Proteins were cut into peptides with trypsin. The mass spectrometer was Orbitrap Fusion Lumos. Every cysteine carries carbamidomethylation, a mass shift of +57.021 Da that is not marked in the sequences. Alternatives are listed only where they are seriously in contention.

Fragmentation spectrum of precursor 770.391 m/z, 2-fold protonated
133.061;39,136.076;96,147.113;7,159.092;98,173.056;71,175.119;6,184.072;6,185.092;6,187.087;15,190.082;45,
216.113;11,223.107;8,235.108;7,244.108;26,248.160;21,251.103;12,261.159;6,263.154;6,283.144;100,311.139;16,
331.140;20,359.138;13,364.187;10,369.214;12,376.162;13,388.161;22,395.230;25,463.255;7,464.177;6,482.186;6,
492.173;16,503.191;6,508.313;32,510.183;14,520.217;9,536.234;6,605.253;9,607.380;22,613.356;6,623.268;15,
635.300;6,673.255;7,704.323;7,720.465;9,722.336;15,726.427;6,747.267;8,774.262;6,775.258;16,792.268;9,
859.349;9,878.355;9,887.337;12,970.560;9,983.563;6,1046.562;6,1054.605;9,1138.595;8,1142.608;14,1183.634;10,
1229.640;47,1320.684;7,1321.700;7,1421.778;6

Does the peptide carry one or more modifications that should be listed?
Nope.

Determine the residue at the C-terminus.
Lysine, K.

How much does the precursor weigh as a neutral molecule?
The neutral mass is 1538.767 Da, from (m/z − 1.00728) × 2.

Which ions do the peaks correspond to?
y1 = 147.11, y2 = 248.16, y3 = 395.23, y4 = 508.31, y5 = 607.38, y6 = 720.47, y8 = 970.56, y10 = 1142.61, y11 = 1229.64, b2 = 311.14, a2 = 283.14, int SYI = 364.19, int SYIV = 463.26, immonium Y = 136.08

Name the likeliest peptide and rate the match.
FYSGDSYIVLFTK
How sure: 99%